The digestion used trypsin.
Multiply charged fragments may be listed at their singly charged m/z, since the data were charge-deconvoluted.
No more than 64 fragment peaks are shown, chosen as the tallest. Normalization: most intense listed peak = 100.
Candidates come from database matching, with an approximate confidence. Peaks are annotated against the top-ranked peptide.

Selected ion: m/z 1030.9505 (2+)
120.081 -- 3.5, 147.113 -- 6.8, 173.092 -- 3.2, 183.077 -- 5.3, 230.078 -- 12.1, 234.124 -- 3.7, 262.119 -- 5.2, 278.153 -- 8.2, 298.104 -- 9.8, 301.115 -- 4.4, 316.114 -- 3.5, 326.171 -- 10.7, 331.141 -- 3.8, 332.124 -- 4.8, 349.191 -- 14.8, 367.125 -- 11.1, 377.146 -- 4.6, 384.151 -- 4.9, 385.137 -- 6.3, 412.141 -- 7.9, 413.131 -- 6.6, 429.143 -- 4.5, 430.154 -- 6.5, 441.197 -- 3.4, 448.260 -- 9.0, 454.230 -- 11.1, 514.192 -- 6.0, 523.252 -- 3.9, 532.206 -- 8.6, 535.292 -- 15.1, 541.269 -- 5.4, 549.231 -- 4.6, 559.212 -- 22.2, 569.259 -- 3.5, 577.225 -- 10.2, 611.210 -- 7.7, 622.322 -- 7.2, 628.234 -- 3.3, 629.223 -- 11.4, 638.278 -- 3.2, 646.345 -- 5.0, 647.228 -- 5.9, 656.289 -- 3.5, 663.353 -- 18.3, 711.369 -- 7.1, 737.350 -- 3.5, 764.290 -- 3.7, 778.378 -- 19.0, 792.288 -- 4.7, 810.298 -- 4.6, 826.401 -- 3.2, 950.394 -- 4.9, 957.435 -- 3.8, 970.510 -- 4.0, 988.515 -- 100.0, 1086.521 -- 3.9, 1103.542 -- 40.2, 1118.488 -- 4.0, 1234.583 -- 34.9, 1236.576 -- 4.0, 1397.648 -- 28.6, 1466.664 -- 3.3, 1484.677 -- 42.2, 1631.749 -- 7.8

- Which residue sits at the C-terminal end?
  Lysine (K).

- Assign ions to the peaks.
  988.515 y(9) | 1484.677 y(13) | 1103.542 y(10) | 1234.583 y(11) | 1397.648 y(12) | 559.212 b(5)-H2O | 778.378 y(7) | 663.353 y(6) | 535.292 y(5) | 349.191 y(3) | 230.078 internal DN | 454.230 internal PIDQ | 326.171 internal DPI | 577.225 b(5) | 298.104 b(3)-H2O | 448.260 y(4) | 278.153 y(2) | 1631.749 y(14) | 147.113 y(1) | 413.131 b(4)-NH3 | 430.154 b(4) | 647.228 b(6)-NH3 | 183.077 b(2)-H2O | 262.119 internal NF | 377.146 internal DNF | 810.298 b(7)-NH3 | 549.231 a(5) | 301.115 internal ADN | 970.510 y(9)-H2O | 1086.521 y(10)-NH3 | 234.124 internal NF-CO | 120.081 Imm-F | 316.114 b(3) | 441.197 internal DPID | 1466.664 y(13)-H2O | 173.092 a(2)

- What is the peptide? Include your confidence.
  EADNFSYMDPIDQSVAMK, 0.99